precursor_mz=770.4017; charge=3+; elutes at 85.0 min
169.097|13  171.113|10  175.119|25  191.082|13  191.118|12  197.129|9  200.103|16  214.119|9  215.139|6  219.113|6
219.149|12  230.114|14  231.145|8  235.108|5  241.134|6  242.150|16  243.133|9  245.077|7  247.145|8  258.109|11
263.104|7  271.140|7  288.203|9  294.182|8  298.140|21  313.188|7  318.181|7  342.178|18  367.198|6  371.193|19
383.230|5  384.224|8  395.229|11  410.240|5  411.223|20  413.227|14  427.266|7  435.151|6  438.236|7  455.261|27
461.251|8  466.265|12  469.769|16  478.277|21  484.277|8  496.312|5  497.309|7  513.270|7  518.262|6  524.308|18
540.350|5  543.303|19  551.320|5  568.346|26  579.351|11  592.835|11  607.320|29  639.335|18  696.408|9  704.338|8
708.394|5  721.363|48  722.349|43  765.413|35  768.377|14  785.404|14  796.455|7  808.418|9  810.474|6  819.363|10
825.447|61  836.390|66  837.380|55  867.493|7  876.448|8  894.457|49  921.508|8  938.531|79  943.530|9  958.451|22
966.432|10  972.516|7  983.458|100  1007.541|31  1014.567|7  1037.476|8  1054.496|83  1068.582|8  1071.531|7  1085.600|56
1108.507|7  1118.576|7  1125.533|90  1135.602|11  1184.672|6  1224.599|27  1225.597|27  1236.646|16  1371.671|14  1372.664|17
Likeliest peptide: AAAQLIQELFVAAFDNEW[+3.9949]LR - very likely, 90%
PTMs: oxidation to kynurenine on W18
Calculated mass: 2308.1852 Da
Error: -0.8 ppm
Explained intensity: 64%
Backbone bonds with an ion: 17 of 19
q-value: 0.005
Neutral mass: 2308.183 Da
Residues whose order the peaks leave open: none
Ion assignments: 983.458 y(7); 1125.533 y(9); 1054.496 y(8); 938.531 b(9); 836.390 y(6); 825.447 b(8); 1085.600 b(10); 721.363 y(5); 607.320 y(4); 1225.597 y(10) M+1; 1224.599 y(10); 455.261 b(5); 568.346 b(6); 175.119 y(1); 478.277 y(3); 371.193 int(IQE); 342.178 b(4); 1372.664 y(11) M+1; 200.103 int(AQ); 242.150 int(QL); 1371.671 y(11); 230.114 int(QE-CO); 219.149 int(FV-CO); 191.118 int(AF-CO); 258.109 int(QE); 966.432 y(7)-NH3; 171.113 int(VA); 819.363 y(6)-NH3; 288.203 y(2); 808.418 b(8)-NH3; 214.119 b(3); 243.133 int(EL); 696.408 b(7); 461.251 y(3)-NH3; 704.338 y(5)-NH3; 1037.476 y(8)-NH3; 384.224 int(AAQL); 247.145 int(FV); 1068.582 b(10)-NH3; 484.277 int(LIQE); 921.508 b(9)-NH3; 318.181 int(FVA); 313.188 int(AQL); 1108.507 y(9)-NH3; 271.140 int(AAQ); 438.236 b(5)-NH3; 263.104 int(FD); 427.266 a(5); 1184.672 b(11); 215.139 int(EL-CO); 219.113 int(AF); 518.262 int(QELF); 235.108 int(FD-CO); 551.320 b(6)-NH3; 540.350 a(6)

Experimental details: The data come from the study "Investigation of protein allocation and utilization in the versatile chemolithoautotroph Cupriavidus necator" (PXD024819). Origin (species): Cupriavidus necator H16. Sample details: strain: H16 (DSM 428); genome: GCA_000009285.2; material: whole cells; setting: chemostat steady state; medium: minimal medium, ammonium limitation (fructose carbon source); dilution rate: 0.25 per hour. The proteins had been digested by trypsin. Spectra were acquired by HCD fragmentation; the instrument was Q Exactive HF.